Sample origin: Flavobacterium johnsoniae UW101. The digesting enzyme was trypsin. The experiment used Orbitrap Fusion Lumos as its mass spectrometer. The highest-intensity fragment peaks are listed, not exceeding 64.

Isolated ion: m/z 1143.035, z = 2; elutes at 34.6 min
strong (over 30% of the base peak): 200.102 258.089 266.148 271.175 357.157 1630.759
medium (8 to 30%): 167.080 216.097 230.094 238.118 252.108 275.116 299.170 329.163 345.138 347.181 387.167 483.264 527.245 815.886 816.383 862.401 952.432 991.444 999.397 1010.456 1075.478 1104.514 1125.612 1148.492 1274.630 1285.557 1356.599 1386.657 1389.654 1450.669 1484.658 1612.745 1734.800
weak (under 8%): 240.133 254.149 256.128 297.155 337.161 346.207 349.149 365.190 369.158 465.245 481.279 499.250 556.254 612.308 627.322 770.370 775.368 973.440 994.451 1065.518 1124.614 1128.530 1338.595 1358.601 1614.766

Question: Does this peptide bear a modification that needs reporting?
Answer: Yes. Mods: carbamidomethylation on C6.

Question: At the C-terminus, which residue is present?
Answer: K = lysine.

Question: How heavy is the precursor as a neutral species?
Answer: Evaluating 2 × (m/z − 1.00728) gives 2284.055 Da.

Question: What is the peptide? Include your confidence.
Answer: AAGVPC[+57.0215]VPGSDGLLESYEHAQK, 99%

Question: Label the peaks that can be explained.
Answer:
- 200.102: b3
- 254.149: internal-GVP
- 271.175: a4
- 299.170: b4
- 337.161: internal-HAQ
- 346.207: y3
- 357.157: internal-VPC[+57.0215]
- 483.264: y4
- 527.245: internal-PGSDGL
- 556.254: b6
- 612.308: y5
- 775.368: y6
- 815.886: y15^2
- 816.383: y15^2+i
- 862.401: y7
- 973.440: y8-H2O
- 991.444: y8
- 1274.630: y11
- 1389.654: y12
- 1612.745: y15-H2O
- 1630.759: y15

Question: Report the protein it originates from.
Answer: Biotin carboxylase (Fjoh_0644, A5FM87), residues 125 to 146.

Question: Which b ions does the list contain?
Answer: b3, b4 and b6.

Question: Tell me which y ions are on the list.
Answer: y3, y4, y5, y6, y7, y8, y11, y12 and y15.

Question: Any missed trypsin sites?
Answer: No site was missed.